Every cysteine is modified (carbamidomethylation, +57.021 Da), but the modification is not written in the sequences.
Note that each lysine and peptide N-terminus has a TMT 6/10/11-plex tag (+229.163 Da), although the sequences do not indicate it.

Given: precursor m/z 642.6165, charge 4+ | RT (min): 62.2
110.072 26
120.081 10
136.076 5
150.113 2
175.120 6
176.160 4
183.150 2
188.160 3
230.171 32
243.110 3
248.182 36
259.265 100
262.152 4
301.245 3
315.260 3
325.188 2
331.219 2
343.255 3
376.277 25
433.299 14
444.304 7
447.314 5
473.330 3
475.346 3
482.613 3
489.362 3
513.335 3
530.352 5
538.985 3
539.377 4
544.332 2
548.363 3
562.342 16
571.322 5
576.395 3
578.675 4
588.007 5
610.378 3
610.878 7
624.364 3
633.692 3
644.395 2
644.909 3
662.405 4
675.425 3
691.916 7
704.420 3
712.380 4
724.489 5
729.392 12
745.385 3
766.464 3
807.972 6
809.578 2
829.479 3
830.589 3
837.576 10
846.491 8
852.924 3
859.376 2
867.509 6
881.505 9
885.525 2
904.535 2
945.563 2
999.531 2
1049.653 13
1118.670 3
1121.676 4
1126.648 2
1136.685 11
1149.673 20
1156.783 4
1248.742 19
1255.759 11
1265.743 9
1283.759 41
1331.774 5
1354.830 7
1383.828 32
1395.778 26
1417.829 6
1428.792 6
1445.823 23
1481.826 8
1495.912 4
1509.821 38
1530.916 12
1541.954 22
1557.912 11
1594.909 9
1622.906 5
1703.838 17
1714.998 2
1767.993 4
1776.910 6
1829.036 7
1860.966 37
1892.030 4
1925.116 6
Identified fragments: 1509.821 [b11] | 230.171 [intact tag] | 1395.778 [b10] | 376.277 [y1] | 1445.823 [b11-CH4SO] | 1149.673 [b8] | 1248.742 [b9] | 562.342 [y3] | 433.299 [y2] | 1594.909 [a12] | 846.491 [y6] | 1481.826 [a11] | 1829.036 [b15-CH4SO] | 1331.774 [b10-CH4SO] | 1622.906 [b12] | 1121.676 [a8] | 1767.993 [y15-CH4SO] | 675.425 [y4] | 1714.998 [b14-CH4SO] | 945.563 [y7] | 544.332 [y3-H2O]
Proposed peptides: {"RPRPNVAEVM(+15.99)NIVGNIEGK": "very high"}
PTMs: oxidation on M10
Calculated monoisotopic mass: 2566.4419 Da
Matched intensity: 30%
Protein match: Ribose-phosphate pyrophosphokinase (prs, P14193)
Location: 200-218
Precursor neutral mass: 2566.437 Da
Stretches of unproven order: R1-E8, G14-N15

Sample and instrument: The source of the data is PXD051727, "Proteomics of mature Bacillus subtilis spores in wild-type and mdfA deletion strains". Species sampled: Bacillus subtilis PY79. Conditions of this sample: strain: PY79; material: mature spores; extract: high pH reversed-phase peptide fraction; fraction: 6. The digesting enzyme was trypsin. Acquisition was done on Orbitrap Fusion.